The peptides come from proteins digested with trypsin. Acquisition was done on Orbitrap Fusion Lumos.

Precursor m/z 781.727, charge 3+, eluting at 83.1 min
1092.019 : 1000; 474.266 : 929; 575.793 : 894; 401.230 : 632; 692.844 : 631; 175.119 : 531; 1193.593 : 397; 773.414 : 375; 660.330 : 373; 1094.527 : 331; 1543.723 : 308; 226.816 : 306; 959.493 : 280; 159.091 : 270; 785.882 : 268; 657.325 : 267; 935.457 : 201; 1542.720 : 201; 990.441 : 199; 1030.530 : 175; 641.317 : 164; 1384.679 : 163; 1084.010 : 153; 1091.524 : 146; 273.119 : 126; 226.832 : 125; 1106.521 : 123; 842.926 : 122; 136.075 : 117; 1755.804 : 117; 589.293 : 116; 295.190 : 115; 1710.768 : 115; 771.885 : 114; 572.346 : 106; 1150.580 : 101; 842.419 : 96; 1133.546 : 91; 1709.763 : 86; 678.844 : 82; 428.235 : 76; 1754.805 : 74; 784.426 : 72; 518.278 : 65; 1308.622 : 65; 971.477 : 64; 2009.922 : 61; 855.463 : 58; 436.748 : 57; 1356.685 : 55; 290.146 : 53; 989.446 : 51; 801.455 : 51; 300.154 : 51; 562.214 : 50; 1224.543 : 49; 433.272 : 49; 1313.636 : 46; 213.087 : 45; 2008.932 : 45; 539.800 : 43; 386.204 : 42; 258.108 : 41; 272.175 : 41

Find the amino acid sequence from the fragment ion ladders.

The uncharged mass of the precursor at m/z 781.727 (3+) is 2342.159 Da.

y ladder, read from the C-terminal end, beginning with water plus a proton (19.018):
y1 175.119: +156.101 = R
y2 290.146: +115.027 = D
y4 474.266: +184.120 = maybe A + L/I; order not shown
y5 589.293: +115.027 = D
y6 660.330: +71.037 = A
y7 773.414: +113.084 = L/I
y8 959.493: +186.079 = W
y9 1030.530: +71.037 = A
y10 1193.593: +163.063 = Y
y11 1308.622: +115.029 = D
y13 1542.720: +234.098 = maybe A + Y, or F + S, or H + P; order not shown
y15 1754.805: +212.085 = maybe D + P; order not shown
Final y -> MH+: 588.36 = maybe Q + R, after taking off the terminal +304.21; order not shown

Reading from the N-terminal end, the b series starts at a proton (1.007):
b1 433.272: +432.265 = Q with the terminal +304.21
b ion 801.455: +368.183 = a gap (residues unknown)
b ion 1150.580: +349.125 = maybe W + Y; order not shown
b ion 1313.636: +163.056 = Y
b ion 1384.679: +71.043 = A

Joining the ladders at b 433.272 and y 1754.805: 156.10 = R

What the steps support is [+304.2071]-QR{212.085}{234.098}DYAWLAD{184.120}DR; they leave the rest open. L = Leu or Ile.

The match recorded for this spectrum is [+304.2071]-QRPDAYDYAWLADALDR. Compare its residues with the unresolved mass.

- PD: calculated 212.080, observed 212.085
- AY: calculated 234.100, observed 234.098
- AL: calculated 184.121, observed 184.120
Whole peptide: calculated 2342.162 Da, measured 2342.159.

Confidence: 99%
Ion assignments: 175.119 = y(1)+, 290.146 = y(2)+, 474.266 = y(4)+, 589.293 = y(5)+, 660.330 = y(6)+, 773.414 = y(7)+, 959.493 = y(8)+, 1030.530 = y(9)+, 1193.593 = y(10)+, 1308.622 = y(11)+, 1542.720 = y(13)+, 1754.805 = y(15)+, 433.272 = b(1)+, 295.190 = b(2)++, 801.455 = b(4)+, 401.230 = b(4)++, 436.748 = b(5)++, 518.278 = b(6)++, 1150.580 = b(7)+, 575.793 = b(7)++, 1313.636 = b(8)+, 657.325 = b(8)++, 1384.679 = b(9)+, 692.844 = b(9)++, 785.882 = b(10)++, 842.419 = b(11)++, 935.457 = b(13)++, 273.119 = y(2)-NH3+, 386.204 = y(3)-NH3+, 572.346 = b(2)-NH3+, 784.426 = b(4)-NH3+, 855.463 = b(5)-NH3+, 428.235 = b(5)-NH3++, 1133.546 = b(7)-NH3+, 1356.685 = a(9)+, 213.087 = PD internal, 258.108 = ADA internal, 300.154 = LAD internal, 562.214 = PDAYD internal, 136.075 = Y immonium, 159.091 = W immonium, 842.926 = b(11)++ iso1, 1543.723 = y(13)+ iso1, 1755.804 = y(15)+ iso1